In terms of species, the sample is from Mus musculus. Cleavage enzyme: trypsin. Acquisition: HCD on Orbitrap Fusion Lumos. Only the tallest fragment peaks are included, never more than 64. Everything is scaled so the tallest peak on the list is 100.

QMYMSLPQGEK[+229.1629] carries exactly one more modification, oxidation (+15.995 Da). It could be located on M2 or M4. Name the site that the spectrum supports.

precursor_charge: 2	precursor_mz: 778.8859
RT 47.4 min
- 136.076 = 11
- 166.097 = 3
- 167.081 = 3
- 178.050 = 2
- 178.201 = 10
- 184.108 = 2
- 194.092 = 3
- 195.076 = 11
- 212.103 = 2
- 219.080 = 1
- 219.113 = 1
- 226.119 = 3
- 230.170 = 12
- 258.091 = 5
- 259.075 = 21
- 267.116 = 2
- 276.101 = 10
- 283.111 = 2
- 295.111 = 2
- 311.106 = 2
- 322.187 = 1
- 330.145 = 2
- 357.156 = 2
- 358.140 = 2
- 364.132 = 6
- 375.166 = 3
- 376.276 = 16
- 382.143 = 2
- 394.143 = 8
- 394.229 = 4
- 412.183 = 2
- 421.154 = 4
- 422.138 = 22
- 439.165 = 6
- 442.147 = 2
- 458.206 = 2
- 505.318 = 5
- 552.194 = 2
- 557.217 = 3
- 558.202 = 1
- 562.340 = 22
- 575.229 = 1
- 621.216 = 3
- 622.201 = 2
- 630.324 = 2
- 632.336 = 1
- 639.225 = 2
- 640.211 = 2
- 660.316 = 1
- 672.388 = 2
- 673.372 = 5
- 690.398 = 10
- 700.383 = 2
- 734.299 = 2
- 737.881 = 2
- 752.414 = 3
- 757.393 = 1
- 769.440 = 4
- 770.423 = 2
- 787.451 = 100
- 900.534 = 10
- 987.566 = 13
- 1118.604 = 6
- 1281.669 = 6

What is seen for b2 at 276.101, y8 at 1118.604 and y9 at 1281.669 fits M2 and does not fit M4. The residue carrying it is M2: QM[+15.9949]YMSLPQGEK[+229.1629].

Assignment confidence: 0.99
Ion assignments:
| m/z | ion |
|---|---|
| 376.28 | y1 |
| 505.32 | y2 |
| 562.34 | y3 |
| 690.40 | y4 |
| 787.45 | y5 |
| 394.23 | y5++ |
| 900.53 | y6 |
| 987.57 | y7 |
| 1118.60 | y8 |
| 1281.67 | y9 |
| 276.10 | b2 |
| 439.17 | b3 |
| 672.39 | y4-H2O |
| 673.37 | y4-NH3 |
| 769.44 | y5-H2O |
| 770.42 | y5-NH3 |
| 632.34 | y9-H2O++ |
| 212.10 | b2-CH4SO |
| 258.09 | b2-H2O |
| 259.08 | b2-NH3 |
| 375.17 | b3-CH4SO |
| 421.15 | b3-H2O |
| 422.14 | b3-NH3 |
| 552.19 | b4-H2O |
| 639.23 | b5-H2O |
| 640.21 | b5-NH3 |
| 219.08 | int MS |
| 226.12 | int PQ |
| 267.12 | int YM-CO |
| 283.11 | int M[+15.9949]Y-CO |
| 295.11 | int YM |
| 311.11 | int M[+15.9949]Y |
| 364.13 | int YMS-H2O |
| 382.14 | int YMS |
| 412.18 | int PQGE |
| 442.15 | int M[+15.9949]YM |
| 136.08 | immonium Y |
| 230.17 | tag ion |